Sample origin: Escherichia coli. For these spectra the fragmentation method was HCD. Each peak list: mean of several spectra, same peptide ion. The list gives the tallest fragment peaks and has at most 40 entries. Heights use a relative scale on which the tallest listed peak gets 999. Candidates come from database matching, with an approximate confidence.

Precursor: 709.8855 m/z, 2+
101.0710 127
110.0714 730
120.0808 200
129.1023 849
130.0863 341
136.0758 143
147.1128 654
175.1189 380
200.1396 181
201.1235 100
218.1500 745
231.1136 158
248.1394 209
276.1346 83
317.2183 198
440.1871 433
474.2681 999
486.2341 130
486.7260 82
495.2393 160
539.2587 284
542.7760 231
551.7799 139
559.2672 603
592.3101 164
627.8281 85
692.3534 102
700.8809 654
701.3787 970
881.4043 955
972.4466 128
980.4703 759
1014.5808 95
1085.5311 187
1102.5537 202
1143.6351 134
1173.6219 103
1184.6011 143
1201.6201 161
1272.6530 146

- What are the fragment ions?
  147.1128: y1, 218.1500: y2, 317.2183: y3, 1143.6351: y10, 276.1346: b2, 495.2393: b8^2+, 1102.5537: b9, 551.7799: b9^2+, 1201.6201: b10, 1272.6530: b11, 129.1023: y1-H2O, 130.0863: y1-NH3, 200.1396: y2-H2O, 201.1235: y2-NH3, 972.4466: b8-NH3, 486.2341: b8-H2O^2+, 486.7260: b8-NH3^2+, 1085.5311: b9-NH3, 542.7760: b9-H2O^2+, 1184.6011: b10-NH3, 592.3101: b10-H2O^2+, 627.8281: b11-H2O^2+, 101.0710: a1, 248.1394: a2, 1173.6219: a10, 700.8809: parent-H2O^2+, 701.3787: parent-NH3^2+, 120.0808: imm. F

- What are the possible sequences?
  QFEEERVALVAK
How sure: firm, 99%
Lower-ranked matches: none

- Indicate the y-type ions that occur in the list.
  y1, y2, y3 and y10.